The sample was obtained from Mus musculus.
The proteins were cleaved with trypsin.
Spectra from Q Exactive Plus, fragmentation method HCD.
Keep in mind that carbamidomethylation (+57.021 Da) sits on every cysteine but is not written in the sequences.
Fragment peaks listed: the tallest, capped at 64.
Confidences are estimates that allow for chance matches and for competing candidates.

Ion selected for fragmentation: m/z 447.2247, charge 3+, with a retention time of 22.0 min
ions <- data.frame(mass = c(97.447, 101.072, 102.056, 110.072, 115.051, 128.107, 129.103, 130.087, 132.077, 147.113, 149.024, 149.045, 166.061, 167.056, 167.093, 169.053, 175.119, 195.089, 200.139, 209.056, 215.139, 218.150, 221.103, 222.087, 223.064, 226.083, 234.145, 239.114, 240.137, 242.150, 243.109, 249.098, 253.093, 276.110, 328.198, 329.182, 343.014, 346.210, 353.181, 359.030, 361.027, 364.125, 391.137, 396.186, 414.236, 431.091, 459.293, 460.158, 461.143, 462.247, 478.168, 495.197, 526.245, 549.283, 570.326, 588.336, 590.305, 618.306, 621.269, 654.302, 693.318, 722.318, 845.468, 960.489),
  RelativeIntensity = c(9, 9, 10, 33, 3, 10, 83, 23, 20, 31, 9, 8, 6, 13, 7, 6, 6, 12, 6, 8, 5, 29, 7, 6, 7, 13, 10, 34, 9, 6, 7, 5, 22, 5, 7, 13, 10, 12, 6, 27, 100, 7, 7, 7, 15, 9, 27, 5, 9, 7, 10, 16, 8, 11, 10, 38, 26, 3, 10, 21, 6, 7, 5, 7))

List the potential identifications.
NQHDEKELQAK
Conf.: 99%

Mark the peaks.
101.07 is imm(Q), 102.06 is imm(E), 110.07 is imm(H), 129.10 is y1-H2O, 130.09 is y1-NH3, 147.11 is y1, 200.14 is y2-H2O, 218.15 is y2, 226.08 is b2-NH3, 243.11 is b2, 328.20 is y3-H2O, 329.18 is y3-NH3, 346.21 is y3, 414.24 is y7-H2O^2, 459.29 is y4, 478.17 is b4-NH3, 495.20 is b4, 549.28 is y9^2, 570.33 is y5-H2O, 588.34 is y5, 845.47 is y7